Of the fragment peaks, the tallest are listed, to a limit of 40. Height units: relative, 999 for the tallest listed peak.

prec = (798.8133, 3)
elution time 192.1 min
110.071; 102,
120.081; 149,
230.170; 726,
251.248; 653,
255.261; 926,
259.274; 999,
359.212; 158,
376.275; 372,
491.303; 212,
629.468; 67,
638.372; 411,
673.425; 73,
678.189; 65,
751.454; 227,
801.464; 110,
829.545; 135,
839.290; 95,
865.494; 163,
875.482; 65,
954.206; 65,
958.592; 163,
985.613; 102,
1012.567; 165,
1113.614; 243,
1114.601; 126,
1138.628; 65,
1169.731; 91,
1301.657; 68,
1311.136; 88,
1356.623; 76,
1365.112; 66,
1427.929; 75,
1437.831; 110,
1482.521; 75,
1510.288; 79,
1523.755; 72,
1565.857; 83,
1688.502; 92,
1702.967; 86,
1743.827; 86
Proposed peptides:
1) [TMT6plex]-ELK[TMT6plex]EPLLTFNLFDK[TMT6plex], almost certain
Modified residues: a TMT 6/10/11-plex tag on the N-terminus, a TMT 6/10/11-plex tag on K3 and a TMT 6/10/11-plex tag on K14
Mass error: +0.1 ppm
Cleavages seen: 10 of 13
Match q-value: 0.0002
Protein's organism: Mytilus galloprovincialis
Neutral mass: 2393.418 Da
Stretches of unproven order: L2-K3, P5-L7
Ions assigned:
- 376.275: y1
- 491.303: y2
- 638.372: y3
- 751.454: y4
- 865.494: y5
- 1012.567: y6
- 1113.614: y7
- 1565.857: y11
- 359.212: b1
- 829.545: b3
- 958.592: b4
- 120.081: immonium F
- 230.170: intact tag

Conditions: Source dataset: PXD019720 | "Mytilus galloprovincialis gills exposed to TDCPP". The sample originates from Mytilus galloprovincialis. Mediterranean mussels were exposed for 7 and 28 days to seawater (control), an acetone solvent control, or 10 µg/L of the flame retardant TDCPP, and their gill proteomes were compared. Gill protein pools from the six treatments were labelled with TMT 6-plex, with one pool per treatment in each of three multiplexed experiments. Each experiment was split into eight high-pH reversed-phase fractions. Conditions of this sample: run type: fraction series; material: gills; mixed conditions: control, solvent control (acetone) and TDCPP 10 µg/L at 7 and 28 days; extract: high pH reversed-phase peptide fraction; fraction: fraction 7. The digest was prepared with trypsin. Measurements were performed with LTQ Orbitrap Elite as the instrument.